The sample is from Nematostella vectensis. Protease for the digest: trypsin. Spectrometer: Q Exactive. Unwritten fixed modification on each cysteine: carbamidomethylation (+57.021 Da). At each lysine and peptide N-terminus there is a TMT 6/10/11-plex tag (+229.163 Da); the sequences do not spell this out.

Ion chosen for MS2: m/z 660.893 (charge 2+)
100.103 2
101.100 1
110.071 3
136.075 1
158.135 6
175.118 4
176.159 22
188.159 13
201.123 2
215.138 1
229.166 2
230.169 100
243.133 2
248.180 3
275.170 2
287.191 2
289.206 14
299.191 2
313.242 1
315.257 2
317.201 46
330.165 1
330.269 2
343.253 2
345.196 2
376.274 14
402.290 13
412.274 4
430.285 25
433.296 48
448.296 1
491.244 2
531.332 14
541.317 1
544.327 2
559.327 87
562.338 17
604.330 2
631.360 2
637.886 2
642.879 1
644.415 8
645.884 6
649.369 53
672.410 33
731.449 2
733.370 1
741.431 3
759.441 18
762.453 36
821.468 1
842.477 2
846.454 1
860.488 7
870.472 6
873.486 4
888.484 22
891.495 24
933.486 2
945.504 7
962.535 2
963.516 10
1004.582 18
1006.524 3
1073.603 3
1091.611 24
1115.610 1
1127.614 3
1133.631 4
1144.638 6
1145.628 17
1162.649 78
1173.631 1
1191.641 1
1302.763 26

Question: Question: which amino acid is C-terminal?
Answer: Lysine, written K.

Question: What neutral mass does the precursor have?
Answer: M = (m/z − 1.00728) × 2 = 1319.771 Da.

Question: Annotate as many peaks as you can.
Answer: {"201.123": "IS internal", "215.138": "LE-CO internal", "230.169": "tag ion", "243.133": "LE internal", "289.206": "a1", "317.201": "b1", "330.165": "EIS internal", "376.274": "y1", "402.290": "a2", "412.274": "b2-H2O", "430.285": "b2", "433.296": "y2", "531.332": "a3", "541.317": "b3-H2O", "544.327": "y3-H2O", "559.327": "b3", "562.338": "y3", "631.360": "y4-H2O", "644.415": "a4", "649.369": "y4", "672.410": "b4", "731.449": "a5", "741.431": "b5-H2O", "759.441": "b5", "762.453": "y5", "860.488": "a6", "870.472": "b6-H2O", "873.486": "y6-H2O", "888.484": "b6", "891.495": "y6", "945.504": "b7", "1004.582": "y7"}

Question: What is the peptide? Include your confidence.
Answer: SLEISEGK, firm, 99%

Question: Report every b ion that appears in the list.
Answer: b1, b2, b3, b4, b5, b6 and b7.